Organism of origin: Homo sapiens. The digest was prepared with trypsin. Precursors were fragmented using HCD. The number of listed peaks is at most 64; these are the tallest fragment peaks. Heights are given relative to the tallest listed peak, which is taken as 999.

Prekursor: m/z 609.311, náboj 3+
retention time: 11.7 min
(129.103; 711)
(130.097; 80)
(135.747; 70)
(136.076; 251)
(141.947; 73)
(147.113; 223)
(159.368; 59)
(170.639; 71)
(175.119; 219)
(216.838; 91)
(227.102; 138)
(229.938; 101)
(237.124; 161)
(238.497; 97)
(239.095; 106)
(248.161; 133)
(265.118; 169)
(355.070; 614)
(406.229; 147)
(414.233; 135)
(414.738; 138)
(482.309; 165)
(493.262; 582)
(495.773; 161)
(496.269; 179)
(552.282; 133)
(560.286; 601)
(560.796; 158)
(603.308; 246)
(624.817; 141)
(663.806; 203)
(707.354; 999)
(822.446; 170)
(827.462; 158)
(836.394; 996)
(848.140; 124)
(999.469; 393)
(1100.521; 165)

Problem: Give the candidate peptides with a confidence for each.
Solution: KKKDPETYEVDSGTTK - 99%

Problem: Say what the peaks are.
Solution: 147.113 [y1 +K], 248.161 [y2 +T], 406.229 [y4 +GT], 493.262 [y5 +S], 707.354 [y7 +VD], 836.394 [y8 +E], 999.469 [y9 +Y], 1100.521 [y10 +T], 663.806 [y12^2 +PE], 129.103 [b2^2 +KK], 827.462 [b7], 414.233 [b7^2], 495.773 [b8^2 +Y], 560.286 [b9^2 +E], 482.309 [b4-H2O], 603.308 [precursor-H2O^3], 227.102 [internal PE], 237.124 [internal TY-CO], 265.118 [internal TY], 136.076 [imm(Y)], 414.738 [b7^2+i], 496.269 [b8^2+i]

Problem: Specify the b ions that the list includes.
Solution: b2, b7, b8 and b9.

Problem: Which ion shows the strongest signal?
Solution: The ion y7 gives the peak at m/z 707.354; it corresponds to the last 7 residues (VDSGTTK), charge 1+.

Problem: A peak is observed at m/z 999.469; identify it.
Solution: Peak at m/z 999.469, assigned y9: the last 9 residues (YEVDSGTTK), charge 1+.